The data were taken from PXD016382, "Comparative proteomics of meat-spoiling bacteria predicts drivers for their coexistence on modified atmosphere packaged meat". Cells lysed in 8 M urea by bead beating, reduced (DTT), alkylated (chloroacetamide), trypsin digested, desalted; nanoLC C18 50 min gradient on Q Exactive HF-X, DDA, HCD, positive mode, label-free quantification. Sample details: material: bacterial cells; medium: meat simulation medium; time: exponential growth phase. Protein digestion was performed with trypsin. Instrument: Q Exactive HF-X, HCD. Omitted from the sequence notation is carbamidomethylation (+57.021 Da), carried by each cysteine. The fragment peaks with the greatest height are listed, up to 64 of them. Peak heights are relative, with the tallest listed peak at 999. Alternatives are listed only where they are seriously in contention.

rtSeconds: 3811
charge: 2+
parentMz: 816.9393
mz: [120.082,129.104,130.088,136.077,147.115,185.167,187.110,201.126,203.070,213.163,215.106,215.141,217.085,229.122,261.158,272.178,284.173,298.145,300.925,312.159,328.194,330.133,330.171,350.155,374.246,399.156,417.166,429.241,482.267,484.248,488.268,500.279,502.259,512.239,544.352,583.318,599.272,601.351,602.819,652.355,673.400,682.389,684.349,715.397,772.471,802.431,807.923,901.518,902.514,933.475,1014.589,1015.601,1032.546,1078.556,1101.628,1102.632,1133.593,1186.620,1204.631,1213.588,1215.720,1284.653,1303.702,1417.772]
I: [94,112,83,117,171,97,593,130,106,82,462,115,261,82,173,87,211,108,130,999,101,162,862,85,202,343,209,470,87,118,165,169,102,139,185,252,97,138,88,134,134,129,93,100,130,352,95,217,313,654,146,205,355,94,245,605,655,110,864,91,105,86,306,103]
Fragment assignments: y1 147.115 | y2 284.173 | y4 488.268 | y5 601.351 | y6 715.397 | y7 802.431 | y8 933.475 | y9 1032.546 | y10 1133.593 | y11 1204.631 | y11^2 602.819 | y12 1303.702 | y12^2 652.355 | b2 217.085 | b3 330.171 | b4 429.241 | b5 500.279 | y1-H2O 129.104 | y1-NH3 130.088 | y11-H2O 1186.620 | b3-H2O 312.159 | b5-H2O 482.267 | b6-H2O 583.318 | b7-H2O 682.389 | precursor-H2O^2 807.923 | int(IV-CO) 185.167 | int(TV) 201.126 | int(IV) 213.163 | int(TI) 215.141 | Imm-F 120.082
Best match: DTIVATVMSNLGFHK, high, 99%
Modified residues: none
Formula: C72H117N19O22S
Calculated mass: 1631.8341 Da
Share of listed intensity explained: 57%
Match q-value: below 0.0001
Neutral mass: 1631.864 Da
Order not shown by the fragments: D1-T2, G12-F13
Probable second peptide in the scan: DVDSLSIEVEGLLNK/2 at m/z 815.95, with b2 215.106 | y2 261.158 | b3 330.133 | y3 374.246 | b4 417.166 | y5 544.352 | y6 673.400 | y7 772.471 | y10 1101.628